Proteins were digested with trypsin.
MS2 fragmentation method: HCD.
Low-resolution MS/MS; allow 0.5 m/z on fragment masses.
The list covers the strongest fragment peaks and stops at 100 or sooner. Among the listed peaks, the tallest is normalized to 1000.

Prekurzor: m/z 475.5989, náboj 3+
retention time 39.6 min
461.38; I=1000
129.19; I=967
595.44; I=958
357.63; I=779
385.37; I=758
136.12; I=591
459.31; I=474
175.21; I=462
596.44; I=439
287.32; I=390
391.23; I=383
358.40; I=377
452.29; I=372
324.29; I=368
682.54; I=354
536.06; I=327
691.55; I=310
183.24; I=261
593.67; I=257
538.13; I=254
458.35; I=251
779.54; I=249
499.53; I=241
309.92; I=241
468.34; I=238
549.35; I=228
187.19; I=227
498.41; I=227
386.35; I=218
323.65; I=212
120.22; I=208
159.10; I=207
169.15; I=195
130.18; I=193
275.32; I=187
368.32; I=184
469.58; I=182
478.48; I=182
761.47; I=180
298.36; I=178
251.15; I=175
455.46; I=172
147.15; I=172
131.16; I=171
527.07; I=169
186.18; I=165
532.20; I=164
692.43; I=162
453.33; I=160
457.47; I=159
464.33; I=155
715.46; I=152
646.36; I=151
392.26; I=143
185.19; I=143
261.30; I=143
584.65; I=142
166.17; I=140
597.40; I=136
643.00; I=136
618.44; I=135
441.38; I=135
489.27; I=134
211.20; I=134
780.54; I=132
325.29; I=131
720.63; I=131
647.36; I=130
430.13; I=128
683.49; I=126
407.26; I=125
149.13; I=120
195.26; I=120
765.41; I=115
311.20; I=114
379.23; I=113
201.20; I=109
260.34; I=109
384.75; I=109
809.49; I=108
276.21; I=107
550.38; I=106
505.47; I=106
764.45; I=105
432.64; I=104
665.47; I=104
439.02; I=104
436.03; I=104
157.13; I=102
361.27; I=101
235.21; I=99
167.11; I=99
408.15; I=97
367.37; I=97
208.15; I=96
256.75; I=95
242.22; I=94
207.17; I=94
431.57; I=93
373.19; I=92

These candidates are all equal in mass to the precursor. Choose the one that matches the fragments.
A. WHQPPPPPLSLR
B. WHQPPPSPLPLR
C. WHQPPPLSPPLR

B = WHQPPPSPLPLR.

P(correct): 99%
Explained peaks: y1 175.21 | b4++ 275.32 | b2 324.29 | y3-H2O 367.37 | y3-NH3 368.32 | y3 385.37 | y3 13C 386.35 | y8++ 439.02 | b3 452.29 | b8++ 464.33 | y4 498.41 | b4 549.35 | b4 13C 550.38 | y5 595.44 | y5 13C 596.44 | b5 646.36 | y6 682.54 | y6 13C 683.49 | y7 779.54 | y7 13C 780.54